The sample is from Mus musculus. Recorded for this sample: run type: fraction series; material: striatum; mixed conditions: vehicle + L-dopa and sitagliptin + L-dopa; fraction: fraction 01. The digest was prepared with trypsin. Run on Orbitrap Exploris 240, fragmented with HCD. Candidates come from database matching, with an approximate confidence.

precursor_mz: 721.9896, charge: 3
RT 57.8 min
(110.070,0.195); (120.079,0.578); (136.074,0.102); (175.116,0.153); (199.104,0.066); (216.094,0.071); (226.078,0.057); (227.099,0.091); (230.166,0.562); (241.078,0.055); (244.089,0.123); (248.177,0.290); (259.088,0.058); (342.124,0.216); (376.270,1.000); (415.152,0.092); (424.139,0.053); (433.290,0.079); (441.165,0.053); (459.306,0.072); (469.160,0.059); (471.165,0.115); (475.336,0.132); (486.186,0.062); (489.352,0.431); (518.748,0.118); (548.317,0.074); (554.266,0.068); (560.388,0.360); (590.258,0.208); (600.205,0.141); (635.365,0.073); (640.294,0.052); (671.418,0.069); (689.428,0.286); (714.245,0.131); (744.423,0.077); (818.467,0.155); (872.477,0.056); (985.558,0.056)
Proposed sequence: NENGAPEDEENFEEAIK[TMT6plex] (99%)
Modified residues: a TMT 6/10/11-plex tag on K17
Monoisotopic mass: 2162.9807 Da
Bonds covered: 8 of 16
Source protein: NEDD8-activating enzyme E1 regulatory subunit (Nae1, Q8VBW6)
Residues: 254-270
Taxon: Mus musculus
Measured neutral mass: 2162.947 Da
Order not shown by the fragments: N1-E2, N3-G4, P6-F12
Annotation:
(110.070,0.195) "?"; (120.079,0.578) "Imm-F"; (136.074,0.102) "?"; (175.116,0.153) "?"; (199.104,0.066) "int. PE-CO"; (216.094,0.071) "a2"; (226.078,0.057) "b2-H2O"; (227.099,0.091) "int. PE"; (230.166,0.562) "tag ion"; (241.078,0.055) "int. EE-H2O"; (244.089,0.123) "b2"; (248.177,0.290) "?"; (259.088,0.058) "int. EE"; (342.124,0.216) "int. PED"; (376.270,1.000) "y1"; (415.152,0.092) "b4"; (424.139,0.053) "?"; (433.290,0.079) "?"; (441.165,0.053) "?"; (459.306,0.072) "?"; (469.160,0.059) "b5-NH3"; (471.165,0.115) "int. PEDE"; (475.336,0.132) "?"; (486.186,0.062) "b5"; (489.352,0.431) "y2"; (518.748,0.118) "?"; (548.317,0.074) "?"; (554.266,0.068) "?"; (560.388,0.360) "y3"; (590.258,0.208) "?"; (600.205,0.141) "int. PEDEE"; (635.365,0.073) "?"; (640.294,0.052) "?"; (671.418,0.069) "y4-H2O"; (689.428,0.286) "y4"; (714.245,0.131) "int. PEDEEN"; (744.423,0.077) "?"; (818.467,0.155) "y5"; (872.477,0.056) "?"; (985.558,0.056) "?"